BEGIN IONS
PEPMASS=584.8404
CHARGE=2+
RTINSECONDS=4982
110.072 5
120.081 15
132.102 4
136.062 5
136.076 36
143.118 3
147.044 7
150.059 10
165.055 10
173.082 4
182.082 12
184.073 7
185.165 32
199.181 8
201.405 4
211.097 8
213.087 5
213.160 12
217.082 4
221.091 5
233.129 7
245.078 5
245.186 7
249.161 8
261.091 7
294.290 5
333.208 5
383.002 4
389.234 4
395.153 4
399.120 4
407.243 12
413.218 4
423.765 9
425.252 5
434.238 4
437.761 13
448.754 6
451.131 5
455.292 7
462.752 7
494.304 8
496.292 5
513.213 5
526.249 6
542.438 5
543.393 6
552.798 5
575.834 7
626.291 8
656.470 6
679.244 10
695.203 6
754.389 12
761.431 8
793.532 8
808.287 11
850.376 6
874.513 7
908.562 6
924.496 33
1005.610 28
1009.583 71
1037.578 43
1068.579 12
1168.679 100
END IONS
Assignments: 132.102: y1 +L | 245.186: y2 +I | 543.393: y5 +KGL | 656.470: y6 +I | 793.532: y7 +H | 908.562: y8 +D | 1005.610: y9 +P | 513.213: b4 | 626.291: b5 +I | 754.389: b6 +K | 924.496: b8 +GL | 462.752: b8++ | 1037.578: b9 +I | 494.304: y9-H2O++ | 233.129: a2 | 1009.583: a9 | 575.834: precursor-H2O++ | 1168.679: precursor | 110.072: H immonium | 136.076: Y immonium
Peptide: YPDHIKGLIL
Certainty: 99%
Alternatives: none
Modifications: none | Molecular formula: C56H89N13O14 | Calculated mass: 1167.6652 Da | Explained intensity: 54% | Backbone bonds with an ion: 8 of 9 | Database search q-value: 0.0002 | Species: Homo sapiens | Measured neutral mass: 1167.666 Da | Residues the ladder does not order: G7-L8

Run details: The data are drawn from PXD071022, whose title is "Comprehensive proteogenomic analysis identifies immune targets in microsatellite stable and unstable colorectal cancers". The analysed material came from Homo sapiens. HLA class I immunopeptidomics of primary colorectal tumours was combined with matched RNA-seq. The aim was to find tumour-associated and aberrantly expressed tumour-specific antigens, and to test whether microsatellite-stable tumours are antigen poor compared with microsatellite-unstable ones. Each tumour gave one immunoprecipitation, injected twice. The workflow contained no protease digestion step. The instrument used was Orbitrap Ascend.